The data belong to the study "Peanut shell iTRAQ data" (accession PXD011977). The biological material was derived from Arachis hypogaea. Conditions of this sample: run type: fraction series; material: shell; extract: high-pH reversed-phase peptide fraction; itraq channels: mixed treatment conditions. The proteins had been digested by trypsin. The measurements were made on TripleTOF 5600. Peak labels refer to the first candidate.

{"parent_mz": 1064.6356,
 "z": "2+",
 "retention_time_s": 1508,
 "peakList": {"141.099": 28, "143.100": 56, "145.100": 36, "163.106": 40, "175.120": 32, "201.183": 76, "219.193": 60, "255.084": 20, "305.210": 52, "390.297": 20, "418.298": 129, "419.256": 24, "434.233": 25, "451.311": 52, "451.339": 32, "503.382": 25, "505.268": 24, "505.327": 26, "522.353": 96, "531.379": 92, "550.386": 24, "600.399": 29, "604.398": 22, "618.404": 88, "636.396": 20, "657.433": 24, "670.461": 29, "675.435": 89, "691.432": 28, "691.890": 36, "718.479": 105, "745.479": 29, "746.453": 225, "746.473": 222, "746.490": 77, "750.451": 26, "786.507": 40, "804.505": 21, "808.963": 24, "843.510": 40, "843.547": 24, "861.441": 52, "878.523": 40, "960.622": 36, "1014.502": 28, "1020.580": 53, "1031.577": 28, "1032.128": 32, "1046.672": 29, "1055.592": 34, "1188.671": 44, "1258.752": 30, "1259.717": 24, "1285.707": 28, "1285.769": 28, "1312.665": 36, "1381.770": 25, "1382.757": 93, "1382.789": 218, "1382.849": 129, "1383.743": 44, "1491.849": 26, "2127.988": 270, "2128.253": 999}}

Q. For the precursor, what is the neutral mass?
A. 2127.257 Da, where the mass equals 2 times (m/z − 1.00728).

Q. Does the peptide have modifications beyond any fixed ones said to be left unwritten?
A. Yes. Mods: an iTRAQ 8-plex tag on the N-terminus and an iTRAQ 8-plex tag on K17.

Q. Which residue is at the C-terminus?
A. K (lysine).

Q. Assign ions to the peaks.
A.
mz,ion
305.210,cleaved tag
390.297,a1
418.298,b1
451.311,y1
503.382,a2
505.327,y2-17
522.353,y2
531.379,b2
600.399,b3-18
618.404,b3
657.433,b4-18
675.435,b4
691.890,y12^2
746.473,b5
843.510,b6
878.523,y6
1020.580,y8
1188.671,y10
1382.789,y12
2128.253,prec

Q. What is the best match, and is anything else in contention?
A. [iTRAQ8plex]-LLSGAPPPAAAGALDAK[iTRAQ8plex]
Estimated probability: 0.99

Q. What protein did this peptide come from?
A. Major facilitator superfamily (MFS) profile domain-containing protein (Ahy_A06g030758, A0A445CXA7), residues 68 to 84; it is shared, with other genes numbering 1.